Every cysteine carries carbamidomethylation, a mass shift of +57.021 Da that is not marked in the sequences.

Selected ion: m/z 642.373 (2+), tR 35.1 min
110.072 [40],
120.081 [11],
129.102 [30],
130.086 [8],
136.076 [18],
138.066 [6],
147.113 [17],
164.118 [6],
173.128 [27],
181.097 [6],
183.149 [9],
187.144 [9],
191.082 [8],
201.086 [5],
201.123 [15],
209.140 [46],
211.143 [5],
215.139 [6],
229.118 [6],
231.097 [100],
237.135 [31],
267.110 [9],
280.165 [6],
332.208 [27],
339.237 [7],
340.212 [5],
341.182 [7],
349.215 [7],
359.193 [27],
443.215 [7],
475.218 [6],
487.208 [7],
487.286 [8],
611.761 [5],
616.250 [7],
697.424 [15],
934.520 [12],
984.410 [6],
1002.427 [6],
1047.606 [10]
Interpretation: HVLPTFEVTLK [good]
Calculated monoisotopic mass: 1282.7285 Da | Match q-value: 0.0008 | Taxon: Salmo salar | Measured neutral mass: 1282.731 Da
Peak identities: y1 (147.11) | y8 (934.52) | y9 (1047.61) | b2 (237.14) | y1-H2O (129.10) | y1-NH3 (130.09) | b3-H2O (332.21) | a2 (209.14) | internal PTFE (475.22) | imm H (110.07) | imm F (120.08)
Probably mixed in: YWHEIDASLNPLKPDK, 3+, precursor 642.66. Ions: y3 (359.19) | b3 (487.21) | y4 (487.29) | b4 (616.25) | y6 (697.42) | b8 (1002.43)

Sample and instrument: Biological source: Salmo salar. Sample details: material: blood serum. Digestion was done with trypsin. Spectra from Q Exactive, fragmentation method HCD.